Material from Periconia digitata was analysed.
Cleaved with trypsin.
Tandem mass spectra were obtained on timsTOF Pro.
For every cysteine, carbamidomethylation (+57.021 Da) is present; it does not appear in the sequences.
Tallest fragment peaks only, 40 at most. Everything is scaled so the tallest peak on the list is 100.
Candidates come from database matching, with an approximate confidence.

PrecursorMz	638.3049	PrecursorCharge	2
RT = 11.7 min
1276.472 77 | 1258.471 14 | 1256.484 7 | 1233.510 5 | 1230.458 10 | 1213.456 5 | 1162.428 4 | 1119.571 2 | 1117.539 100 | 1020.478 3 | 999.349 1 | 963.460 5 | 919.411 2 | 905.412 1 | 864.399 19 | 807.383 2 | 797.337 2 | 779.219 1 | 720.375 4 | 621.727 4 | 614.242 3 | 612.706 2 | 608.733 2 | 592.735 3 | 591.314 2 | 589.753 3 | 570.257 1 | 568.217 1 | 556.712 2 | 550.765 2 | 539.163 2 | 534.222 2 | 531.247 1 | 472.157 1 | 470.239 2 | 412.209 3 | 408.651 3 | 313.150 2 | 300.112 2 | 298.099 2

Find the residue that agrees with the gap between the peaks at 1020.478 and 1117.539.
The interval measures 97.061 and matches proline (P), residue mass 97.053.

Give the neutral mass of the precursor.
The expression (m/z − 1.00728) × 2 evaluates to 1274.595 Da.

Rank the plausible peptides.
GTPGVGSESEVTR
Conf.: confident, 99%
Other possibilities: none

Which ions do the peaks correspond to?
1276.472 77 ? | 1258.471 14 ? | 1256.484 7 ? | 1233.510 5 ? | 1230.458 10 ? | 1213.456 5 ? | 1162.428 4 ? | 1119.571 2 ? | 1117.539 100 y11 | 1020.478 3 y10 | 999.349 1 ? | 963.460 5 y9 | 919.411 2 ? | 905.412 1 ? | 864.399 19 y8 | 807.383 2 y7 | 797.337 2 ? | 779.219 1 ? | 720.375 4 ? | 621.727 4 ? | 614.242 3 ? | 612.706 2 ? | 608.733 2 ? | 592.735 3 ? | 591.314 2 y5 | 589.753 3 ? | 570.257 1 ? | 568.217 1 ? | 556.712 2 ? | 550.765 2 y11-NH3²⁺ | 539.163 2 ? | 534.222 2 ? | 531.247 1 ? | 472.157 1 ? | 470.239 2 ? | 412.209 3 b5 | 408.651 3 ? | 313.150 2 b4 | 300.112 2 ? | 298.099 2 ?

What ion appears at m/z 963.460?
Peak m/z 963.460 -> y9: the last 9 residues (VGSESEVTR), charge 1+.